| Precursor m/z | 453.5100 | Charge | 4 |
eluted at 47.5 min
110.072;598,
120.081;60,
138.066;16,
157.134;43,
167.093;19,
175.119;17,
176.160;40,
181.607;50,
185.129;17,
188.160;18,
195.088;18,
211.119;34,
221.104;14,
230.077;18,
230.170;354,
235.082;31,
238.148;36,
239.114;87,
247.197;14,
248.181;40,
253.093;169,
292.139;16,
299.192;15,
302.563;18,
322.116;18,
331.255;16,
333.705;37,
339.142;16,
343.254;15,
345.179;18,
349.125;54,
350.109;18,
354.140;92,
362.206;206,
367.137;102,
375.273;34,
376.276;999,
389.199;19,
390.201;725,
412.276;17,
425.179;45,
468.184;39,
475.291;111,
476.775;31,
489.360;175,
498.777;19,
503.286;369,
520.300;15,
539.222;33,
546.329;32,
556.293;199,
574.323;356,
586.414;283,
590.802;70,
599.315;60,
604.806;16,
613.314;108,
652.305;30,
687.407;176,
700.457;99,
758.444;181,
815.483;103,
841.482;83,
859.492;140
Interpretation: (tmt)-C(cam)LALATHDNPLK(tmt)
Confidence: good
Precursor mass error: -3.7 ppm | Protein match: Sarcoplasmic/endoplasmic reticulum calcium ATPase 2 (Atp2a2, O55143) | Location: 560-571 | Measured neutral mass: 1810.011 Da | Order not fixed by the main ion series: none
Peak labels: 376.276 (y1); 489.360 (y2); 586.414 (y3); 700.457 (y4); 815.483 (y5); 476.775 (y6++); 390.201 (b1); 503.286 (b2); 574.323 (b3); 687.407 (b4); 758.444 (b5); 859.492 (b6); 498.777 (b7++); 556.293 (b8++); 613.314 (b9++); 841.482 (b6-H2O); 604.806 (b9-NH3++); 362.206 (a1); 475.291 (a2); 546.329 (a3); 157.134 (int. LA-CO); 185.129 (int. LA); 211.119 (int. TH-CO); 221.104 (int. TH-H2O); 230.077 (int. DN); 239.114 (int. TH); 253.093 (int. HD); 354.140 (int. THD); 367.137 (int. HDN); 425.179 (int. ATHD); 468.184 (int. THDN); 110.072 (Imm-H); 230.170 (intact tag)

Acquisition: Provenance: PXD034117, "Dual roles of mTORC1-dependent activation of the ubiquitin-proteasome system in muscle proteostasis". Source species: Mus musculus. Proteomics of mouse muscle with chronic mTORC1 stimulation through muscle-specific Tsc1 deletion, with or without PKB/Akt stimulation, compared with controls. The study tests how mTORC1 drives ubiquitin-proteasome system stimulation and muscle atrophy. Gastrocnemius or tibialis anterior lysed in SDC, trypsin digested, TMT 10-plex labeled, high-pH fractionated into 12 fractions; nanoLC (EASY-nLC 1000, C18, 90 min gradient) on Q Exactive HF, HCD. Sample details: material: skeletal muscle. Proteins were digested with trypsin. The peptides were measured on Q Exactive HF.